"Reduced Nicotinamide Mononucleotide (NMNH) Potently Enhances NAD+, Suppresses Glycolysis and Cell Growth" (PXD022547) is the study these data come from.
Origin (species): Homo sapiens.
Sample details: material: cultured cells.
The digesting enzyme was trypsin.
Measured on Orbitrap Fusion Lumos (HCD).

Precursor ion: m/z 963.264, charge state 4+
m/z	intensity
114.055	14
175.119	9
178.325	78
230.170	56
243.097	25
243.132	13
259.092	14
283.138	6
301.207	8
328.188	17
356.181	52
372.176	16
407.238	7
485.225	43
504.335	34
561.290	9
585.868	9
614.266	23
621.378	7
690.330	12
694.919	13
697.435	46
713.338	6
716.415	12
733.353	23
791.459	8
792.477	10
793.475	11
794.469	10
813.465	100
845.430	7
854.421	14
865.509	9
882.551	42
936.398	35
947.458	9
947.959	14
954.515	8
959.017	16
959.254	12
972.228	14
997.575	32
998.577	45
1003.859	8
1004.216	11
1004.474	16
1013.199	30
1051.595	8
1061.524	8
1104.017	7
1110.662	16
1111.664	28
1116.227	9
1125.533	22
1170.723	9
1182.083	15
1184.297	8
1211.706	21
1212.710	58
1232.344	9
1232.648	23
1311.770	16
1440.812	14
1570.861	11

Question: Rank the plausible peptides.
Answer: (+229.16)-AMEEMN(+0.98)GK(+229.16)DLEGENIEIVFAK(+229.16)PPDQK(+229.16) [0.98]

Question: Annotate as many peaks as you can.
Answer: whole tag (230.170), b1 (301.207), y5²⁺ (407.238), y2 (504.335), b3 (561.290), y6²⁺ (585.868), y7²⁺ (621.378), b4 (690.330), y8²⁺ (694.919), y4 (716.415), b9²⁺ (733.353), y10-NH3²⁺ (792.477), y5 (813.465), b11²⁺ (854.421), y11²⁺ (865.509), b6 (936.398), b13²⁺ (947.458), b13²⁺ iso1 (947.959), parent-NH3⁴⁺ (959.017), y20³⁺ (972.228), b14²⁺ (1004.474), b21³⁺ (1013.199), b24³⁺ (1116.227), b16²⁺ (1125.533), y6 (1170.723), b17²⁺ (1182.083)